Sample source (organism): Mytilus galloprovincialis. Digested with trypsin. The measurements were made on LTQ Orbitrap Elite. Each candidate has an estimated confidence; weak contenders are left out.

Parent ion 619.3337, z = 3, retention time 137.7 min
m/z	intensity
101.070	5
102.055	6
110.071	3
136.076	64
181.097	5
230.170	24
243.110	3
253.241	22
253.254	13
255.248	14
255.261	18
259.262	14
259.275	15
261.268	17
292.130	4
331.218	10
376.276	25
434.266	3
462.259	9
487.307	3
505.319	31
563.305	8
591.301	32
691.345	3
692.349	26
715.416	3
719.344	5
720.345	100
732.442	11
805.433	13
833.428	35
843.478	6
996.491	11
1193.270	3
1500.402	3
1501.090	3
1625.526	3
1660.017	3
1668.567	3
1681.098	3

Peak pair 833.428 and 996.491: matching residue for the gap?
Subtraction gives 163.063, which matches the residue mass of tyrosine (Y) (163.063).

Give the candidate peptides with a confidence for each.
[TMT6plex]-TMEEIYQNLEK[TMT6plex] [99%]

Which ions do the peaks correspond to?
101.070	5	Imm-Q
102.055	6	Imm-E
110.071	3	?
136.076	64	Imm-Y
181.097	5	?
230.170	24	cleaved tag
243.110	3	int. QN
253.241	22	?
253.254	13	?
255.248	14	?
255.261	18	?
259.262	14	?
259.275	15	?
261.268	17	?
292.130	4	int. YQ
331.218	10	b1+
376.276	25	y1+
434.266	3	a2+
462.259	9	b2+
487.307	3	y2-H2O+
505.319	31	y2+
563.305	8	a3+
591.301	32	b3+
691.345	3	?
692.349	26	a4+
715.416	3	y4-NH3+
719.344	5	?
720.345	100	b4+
732.442	11	y4+
805.433	13	a5+
833.428	35	b5+
843.478	6	y5-NH3+
996.491	11	b6+
1193.270	3	?
1500.402	3	?
1501.090	3	?
1625.526	3	?
1660.017	3	?
1668.567	3	?
1681.098	3	?

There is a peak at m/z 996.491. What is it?
Peak m/z 996.491 -> b6+: the first 6 residues (TMEEIY), charge 1+.